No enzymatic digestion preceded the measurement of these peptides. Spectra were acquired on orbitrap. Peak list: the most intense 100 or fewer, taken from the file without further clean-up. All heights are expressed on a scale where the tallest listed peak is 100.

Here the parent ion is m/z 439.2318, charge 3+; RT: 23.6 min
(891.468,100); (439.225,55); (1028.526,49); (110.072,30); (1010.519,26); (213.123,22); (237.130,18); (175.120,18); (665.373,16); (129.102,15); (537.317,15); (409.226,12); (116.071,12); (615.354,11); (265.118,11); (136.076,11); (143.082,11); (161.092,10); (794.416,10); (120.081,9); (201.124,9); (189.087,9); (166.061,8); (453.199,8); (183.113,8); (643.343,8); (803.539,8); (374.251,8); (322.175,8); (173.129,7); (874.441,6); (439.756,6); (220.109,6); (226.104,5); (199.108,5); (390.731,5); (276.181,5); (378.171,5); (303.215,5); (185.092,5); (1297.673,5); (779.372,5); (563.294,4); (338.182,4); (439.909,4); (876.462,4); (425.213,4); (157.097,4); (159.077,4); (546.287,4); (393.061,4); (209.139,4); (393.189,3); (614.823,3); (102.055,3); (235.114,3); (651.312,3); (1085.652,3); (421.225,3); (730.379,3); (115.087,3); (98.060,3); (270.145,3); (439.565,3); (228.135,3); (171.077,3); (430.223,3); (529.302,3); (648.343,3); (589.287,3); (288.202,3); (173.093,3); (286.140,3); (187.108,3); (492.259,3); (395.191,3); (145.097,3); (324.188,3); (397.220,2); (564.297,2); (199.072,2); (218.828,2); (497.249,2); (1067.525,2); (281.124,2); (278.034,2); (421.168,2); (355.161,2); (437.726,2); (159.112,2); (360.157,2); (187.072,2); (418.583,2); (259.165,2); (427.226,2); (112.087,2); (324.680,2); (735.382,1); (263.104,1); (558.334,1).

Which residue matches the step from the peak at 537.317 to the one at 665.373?
Measured gap 128.056 versus residue mass 128.059: a match to glutamine (Q).

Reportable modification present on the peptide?
The answer is no.

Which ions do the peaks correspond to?
102.055: imm. E
110.072: imm. H
112.087: imm. R-NH3
136.076: imm. Y
161.092: a2
171.077: b2-H2O
173.129: TV-CO internal
175.120: y1
183.113: TV-H2O internal
189.087: b2
201.124: TV internal
270.145: b3-H2O
303.215: y2
324.680: y5-NH3++
338.182: TVH internal
355.161: PEQ internal
374.251: y3
397.220: a4
425.213: b4
537.317: y4
614.823: y10++
648.343: y5-NH3
651.312: b6
665.373: y5
779.372: b7
794.416: y6
874.441: y7-NH3
891.468: y7
1010.519: y8-H2O
1028.526: y8

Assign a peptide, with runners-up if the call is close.
- STVHPEQYAKR (99%)